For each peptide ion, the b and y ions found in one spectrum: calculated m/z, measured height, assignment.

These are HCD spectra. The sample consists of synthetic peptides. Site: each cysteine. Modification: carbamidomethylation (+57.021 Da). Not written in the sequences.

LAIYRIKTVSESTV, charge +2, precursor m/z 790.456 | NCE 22
BEGIN PEAKS
185.128 [14%] b2
219.134 [10%] y2
298.213 [8%] b3
306.166 [9%] y3
522.241 [55%] y5
573.356 [5%] b10++
617.377 [12%] b5
621.309 [12%] y6
637.877 [51%] b11++
641.854 [7%] y11++
681.393 [51%] b12++
698.396 [12%] y12++
722.357 [35%] y7
730.461 [18%] b6
731.917 [100%] b13++
733.914 [7%] y13++
858.556 [57%] b7
959.604 [13%] b8
1058.672 [68%] b9
1145.704 [10%] b10
1274.747 [8%] b11
END PEAKS

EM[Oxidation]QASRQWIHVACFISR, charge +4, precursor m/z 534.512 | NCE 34
BEGIN PEAKS
175.119 [37%] y1
262.151 [31%] y2
341.671 [6%] y5++
375.235 [34%] y3
495.253 [22%] y8++
522.303 [40%] y4
551.795 [7%] y9++
553.956 [18%] y13+++
577.635 [32%] y14+++
620.321 [41%] y15+++
669.333 [8%] y16+++
682.334 [59%] y5
753.371 [100%] y6
830.430 [8%] y13++
852.440 [42%] y7
989.499 [17%] y8
END PEAKS

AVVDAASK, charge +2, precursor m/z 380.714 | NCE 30
BEGIN PEAKS
147.113 [36%] y1
171.113 [39%] b2
234.145 [45%] y2
246.127 [5%] y5++
305.182 [17%] y3
376.219 [41%] y4
491.246 [41%] y5
590.314 [100%] y6
689.383 [4%] y7
END PEAKS